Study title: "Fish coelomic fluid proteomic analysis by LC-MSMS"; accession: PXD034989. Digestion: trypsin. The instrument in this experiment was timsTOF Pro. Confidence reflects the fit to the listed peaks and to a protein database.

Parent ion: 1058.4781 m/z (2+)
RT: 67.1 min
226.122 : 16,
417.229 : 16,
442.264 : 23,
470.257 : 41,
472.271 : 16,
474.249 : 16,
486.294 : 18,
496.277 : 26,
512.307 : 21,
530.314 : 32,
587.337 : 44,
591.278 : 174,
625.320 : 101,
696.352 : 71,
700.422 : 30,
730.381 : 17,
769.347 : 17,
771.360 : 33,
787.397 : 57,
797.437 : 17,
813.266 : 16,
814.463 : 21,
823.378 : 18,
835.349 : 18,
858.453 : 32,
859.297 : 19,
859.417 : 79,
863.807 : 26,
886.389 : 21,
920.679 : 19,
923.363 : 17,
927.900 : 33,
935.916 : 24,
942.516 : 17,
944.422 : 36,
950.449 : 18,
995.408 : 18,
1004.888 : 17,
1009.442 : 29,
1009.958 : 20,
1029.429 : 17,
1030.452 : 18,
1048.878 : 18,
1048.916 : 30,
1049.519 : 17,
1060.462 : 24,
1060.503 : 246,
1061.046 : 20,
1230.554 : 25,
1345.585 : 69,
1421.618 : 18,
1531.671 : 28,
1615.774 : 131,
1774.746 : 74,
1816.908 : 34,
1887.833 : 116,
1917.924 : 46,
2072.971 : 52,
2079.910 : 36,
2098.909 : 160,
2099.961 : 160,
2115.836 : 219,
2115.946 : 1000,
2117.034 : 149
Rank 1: VELQDWDGNEAYAEYSVK
ID confidence: 0.99
Competing matches: -
Modifications: none; Calculated monoisotopic mass: 2114.9433 Da; Share of listed intensity explained: 44%; Cleavages seen: 10 of 17; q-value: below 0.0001; Protein: Fibrinogen alpha chain (fga, A0A6P6JKQ0); Residues: 564-581
Fragment assignments:
226.122 : 16 ?,
417.229 : 16 ?,
442.264 : 23 a4,
470.257 : 41 b4,
472.271 : 16 ?,
474.249 : 16 ?,
486.294 : 18 ?,
496.277 : 26 y4,
512.307 : 21 ?,
530.314 : 32 ?,
587.337 : 44 ?,
591.278 : 174 ?,
625.320 : 101 y5,
696.352 : 71 y6,
700.422 : 30 ?,
730.381 : 17 ?,
769.347 : 17 ?,
771.360 : 33 b6,
787.397 : 57 ?,
797.437 : 17 ?,
813.266 : 16 ?,
814.463 : 21 ?,
823.378 : 18 ?,
835.349 : 18 ?,
858.453 : 32 ?,
859.297 : 19 ?,
859.417 : 79 y7,
863.807 : 26 ?,
886.389 : 21 b7,
920.679 : 19 ?,
923.363 : 17 ?,
927.900 : 33 ?,
935.916 : 24 y16-NH3 2+,
942.516 : 17 ?,
944.422 : 36 y16 2+,
950.449 : 18 ?,
995.408 : 18 ?,
1004.888 : 17 ?,
1009.442 : 29 ?,
1009.958 : 20 ?,
1029.429 : 17 ?,
1030.452 : 18 ?,
1048.878 : 18 ?,
1048.916 : 30 ?,
1049.519 : 17 ?,
1060.462 : 24 ?,
1060.503 : 246 ?,
1061.046 : 20 ?,
1230.554 : 25 y11,
1345.585 : 69 y12,
1421.618 : 18 ?,
1531.671 : 28 y13,
1615.774 : 131 ?,
1774.746 : 74 y15,
1816.908 : 34 ?,
1887.833 : 116 y16,
1917.924 : 46 ?,
2072.971 : 52 ?,
2079.910 : 36 ?,
2098.909 : 160 ?,
2099.961 : 160 ?,
2115.836 : 219 ?,
2115.946 : 1000 prec,
2117.034 : 149 ?